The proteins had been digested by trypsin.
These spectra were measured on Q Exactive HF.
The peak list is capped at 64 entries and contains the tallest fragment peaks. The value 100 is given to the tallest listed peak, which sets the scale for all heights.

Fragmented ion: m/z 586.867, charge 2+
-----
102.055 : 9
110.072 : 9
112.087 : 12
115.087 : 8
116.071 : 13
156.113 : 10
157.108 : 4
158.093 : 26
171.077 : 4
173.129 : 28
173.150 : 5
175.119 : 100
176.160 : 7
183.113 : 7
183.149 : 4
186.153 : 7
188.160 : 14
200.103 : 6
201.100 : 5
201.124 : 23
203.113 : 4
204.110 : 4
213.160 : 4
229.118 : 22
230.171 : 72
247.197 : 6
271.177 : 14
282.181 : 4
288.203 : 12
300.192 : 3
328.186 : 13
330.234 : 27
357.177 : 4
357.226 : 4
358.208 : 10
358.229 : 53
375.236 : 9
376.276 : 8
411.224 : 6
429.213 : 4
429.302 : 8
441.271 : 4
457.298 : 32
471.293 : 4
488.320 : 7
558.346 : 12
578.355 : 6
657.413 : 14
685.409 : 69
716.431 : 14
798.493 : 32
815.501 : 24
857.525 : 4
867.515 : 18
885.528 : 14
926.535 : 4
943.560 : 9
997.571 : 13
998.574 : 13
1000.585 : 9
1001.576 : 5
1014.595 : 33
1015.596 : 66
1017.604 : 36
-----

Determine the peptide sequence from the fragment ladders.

The precursor ion (m/z 586.867, charge 2+) has a neutral mass of 1171.719 Da.

Here is the y series, read from the C-terminus and starting from water plus a proton (19.018):
y1 175.119: +156.101 = R
y2 288.203: +113.084 = L/I
y3 375.236: +87.033 = S
y4 488.320: +113.084 = L/I
y6 716.431: +228.111 = a gap (could be D + L/I, or E + V, or M + P, in either order)
y7 815.501: +99.070 = V
From: last y ion; to: whole peptide (MH+); difference: 357.23 = Q with the terminal +229.16

b ladder as read from the N-terminus, with a proton (1.007) as the base:
b1 358.229: +357.222 = Q with the terminal +229.16
b2 457.298: +99.069 = V
b4 685.409: +228.111 = a gap (could be D + L/I, or E + V, or M + P, in either order)
b5 798.493: +113.084 = L/I
b6 885.528: +87.035 = S
From the last b ion to the whole peptide (MH+ - H2O): 269.19 = a gap (could be L/I + R, in either order)

These singly charged ions give only part of the sequence: [TMT6plex]-QV{228.111}LSLR. I and L are not distinguished.

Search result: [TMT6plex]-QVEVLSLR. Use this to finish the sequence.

EV accounts for the 228.111 gap (calc. 228.111).
The whole peptide comes to 1171.713 Da, against 1171.719 measured.

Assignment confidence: high, 99%
Peak identities: 175.119 (y1) | 230.171 (tag ion) | 685.409 (b4) | 358.229 (b1) | 457.298 (b2) | 798.493 (b5) | 173.129 (int(LS-CO)) | 330.234 (a1) | 158.093 (y1-NH3) | 815.501 (y7) | 201.124 (int(LS)) | 229.118 (int(VE)) | 867.515 (b6-H2O) | 271.177 (y2-NH3) | 716.431 (y6) | 657.413 (a4) | 885.528 (b6) | 328.186 (int(VEV)) | 112.087 (imm. R-NH3) | 558.346 (a3) | 288.203 (y2) | 358.208 (y3-NH3) | 375.236 (y3) | 102.055 (imm. E) | 429.302 (a2) | 183.113 (int(LS-H2O)) | 488.320 (y4) | 578.355 (precursor-NH3 2+) | 357.226 (y3-H2O) | 471.293 (y4-NH3) | 157.108 (y1-H2O) | 282.181 (int(VLS-H2O)) | 213.160 (int(VL)) | 857.525 (a6) | 441.271 (int(VEVL)) | 300.192 (int(VLS))